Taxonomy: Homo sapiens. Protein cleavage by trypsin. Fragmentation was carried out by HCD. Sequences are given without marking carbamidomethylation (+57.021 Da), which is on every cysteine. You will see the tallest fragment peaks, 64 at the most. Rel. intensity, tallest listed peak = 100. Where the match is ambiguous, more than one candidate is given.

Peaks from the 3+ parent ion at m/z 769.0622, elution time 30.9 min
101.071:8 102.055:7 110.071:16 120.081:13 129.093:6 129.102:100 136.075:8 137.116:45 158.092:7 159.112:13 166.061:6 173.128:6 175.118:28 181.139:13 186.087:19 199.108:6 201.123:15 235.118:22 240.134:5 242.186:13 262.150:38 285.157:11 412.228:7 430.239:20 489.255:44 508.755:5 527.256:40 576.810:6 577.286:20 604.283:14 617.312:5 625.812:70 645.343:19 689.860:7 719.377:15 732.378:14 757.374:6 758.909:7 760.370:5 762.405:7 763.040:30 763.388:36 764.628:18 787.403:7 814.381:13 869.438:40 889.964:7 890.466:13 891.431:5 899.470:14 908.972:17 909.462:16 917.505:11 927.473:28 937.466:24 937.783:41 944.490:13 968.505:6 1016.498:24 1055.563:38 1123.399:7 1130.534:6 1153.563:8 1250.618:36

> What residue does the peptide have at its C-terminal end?
The residue is arginine (R).

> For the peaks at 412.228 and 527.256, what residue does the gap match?
The match is asparagine (N) with deamidation: gap 115.028, residue mass 115.027.

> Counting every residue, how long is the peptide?
Peptide length = 19 residues.

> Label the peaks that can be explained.
101.071 (immonium Q), 110.071 (immonium H), 120.081 (immonium F), 158.092 (y1-17), 175.118 (y1), 235.118 (int. PH), 242.186 (int. LK), 412.228 (b4), 489.255 (y3), 508.755 (y7(2+)), 527.256 (b5), 576.810 (b11(2+)), 577.286 (y8(2+)), 604.283 (y4), 625.812 (y9(2+)), 645.343 (b12(2+)), 689.860 (y10(2+)), 732.378 (y5), 763.388 (prec-17(3+)), 787.403 (b14(2+)), 814.381 (b8), 869.438 (y6), 889.964 (y14(2+)), 890.466 (y14(2+) isotope), 899.470 (a9), 908.972 (b16(2+)), 909.462 (b9-18), 927.473 (b9), 1016.498 (y7), 1055.563 (b10), 1153.563 (y8), 1250.618 (y9)

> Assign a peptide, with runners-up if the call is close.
{"APSRN[+0.9840]GMVLKPHFHKDWQR": "99%"}